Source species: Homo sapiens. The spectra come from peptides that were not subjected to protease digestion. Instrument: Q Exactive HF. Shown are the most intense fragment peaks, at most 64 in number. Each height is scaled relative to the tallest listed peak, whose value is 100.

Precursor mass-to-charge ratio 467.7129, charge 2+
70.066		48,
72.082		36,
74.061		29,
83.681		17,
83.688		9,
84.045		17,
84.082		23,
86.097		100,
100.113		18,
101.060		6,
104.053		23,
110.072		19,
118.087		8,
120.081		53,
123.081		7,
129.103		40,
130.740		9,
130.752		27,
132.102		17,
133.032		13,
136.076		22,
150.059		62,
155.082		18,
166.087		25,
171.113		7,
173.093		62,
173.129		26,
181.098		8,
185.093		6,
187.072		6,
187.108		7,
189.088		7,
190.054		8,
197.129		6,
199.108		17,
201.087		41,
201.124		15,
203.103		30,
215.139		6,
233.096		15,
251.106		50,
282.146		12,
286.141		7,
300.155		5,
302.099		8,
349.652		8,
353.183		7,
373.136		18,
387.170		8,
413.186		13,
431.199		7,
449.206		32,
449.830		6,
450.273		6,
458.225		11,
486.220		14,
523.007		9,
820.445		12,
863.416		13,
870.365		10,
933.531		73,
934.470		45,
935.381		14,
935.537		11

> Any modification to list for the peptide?
Negative.

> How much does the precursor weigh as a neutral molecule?
The neutral mass is 933.411 Da, from (m/z − 1.00728) × 2.

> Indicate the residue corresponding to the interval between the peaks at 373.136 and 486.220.
The gap comes to 113.084. The residue that fits is leucine or isoleucine (L/I), residue mass 113.084.

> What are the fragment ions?
y1: 150.059
y2: 251.106
y4: 449.206
b2: 201.087
b4: 373.136
b5: 486.220
y2-H2O: 233.096
y4-H2O: 431.199
a2: 173.093
a5: 458.225
int. PTT-H2O: 282.146
int. GDL: 286.141
int. PTT: 300.155
int. EGD: 302.099
immonium P: 70.066
immonium T: 74.061
immonium E-H2O: 84.045
immonium L/I: 86.097
immonium M: 104.053

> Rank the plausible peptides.
AEGDLPTTM
Certainty: 99%